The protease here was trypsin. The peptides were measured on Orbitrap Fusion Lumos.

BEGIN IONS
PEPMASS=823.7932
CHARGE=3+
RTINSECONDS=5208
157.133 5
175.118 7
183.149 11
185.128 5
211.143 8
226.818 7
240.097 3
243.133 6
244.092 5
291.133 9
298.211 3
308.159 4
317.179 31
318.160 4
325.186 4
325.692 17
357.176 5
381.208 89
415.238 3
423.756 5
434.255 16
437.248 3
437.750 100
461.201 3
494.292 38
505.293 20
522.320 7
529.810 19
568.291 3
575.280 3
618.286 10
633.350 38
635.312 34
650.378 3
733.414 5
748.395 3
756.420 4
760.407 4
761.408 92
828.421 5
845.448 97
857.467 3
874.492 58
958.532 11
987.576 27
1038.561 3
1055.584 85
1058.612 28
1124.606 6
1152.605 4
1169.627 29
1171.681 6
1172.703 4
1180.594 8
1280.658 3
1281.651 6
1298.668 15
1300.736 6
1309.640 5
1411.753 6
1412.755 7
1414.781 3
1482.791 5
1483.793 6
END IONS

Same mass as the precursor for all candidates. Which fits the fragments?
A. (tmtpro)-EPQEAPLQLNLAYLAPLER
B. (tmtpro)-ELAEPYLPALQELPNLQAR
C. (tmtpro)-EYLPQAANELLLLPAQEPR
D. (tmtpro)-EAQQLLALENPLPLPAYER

Pick D, (tmtpro)-EAQQLLALENPLPLPAYER. Looking at matched b and y ions, we get 2 for A, 2 for B, 2 for C and 20 for D.

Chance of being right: 99%
Fragment ions: y1 (175.12), y5 (635.31), y5++ (318.16), y6 (748.40), y7 (845.45), y8 (958.53), y9 (1055.58), y10 (1169.63), y11 (1298.67), y12 (1411.75), y13 (1482.79), b1 (434.26), b2 (505.29), b3 (633.35), b4 (761.41), b5 (874.49), b6 (987.58), b7 (1058.61), b9 (1300.74), b10 (1414.78), y5-NH3 (618.29), y7-NH3 (828.42), y9-NH3 (1038.56), y10-NH3 (1152.61), y11-H2O (1280.66), y11-NH3 (1281.65), b5-NH3 (857.47), a4 (733.41), int. LA-CO (157.13), int. PL-CO (183.15), int. LA (185.13), int. PL (211.14), int. LE (243.13), int. EN (244.09), int. LLA (298.21), int. NPL (325.19), int. LEN (357.18), int. PAYE (461.20), y12 13C (1412.76), y13 13C (1483.79)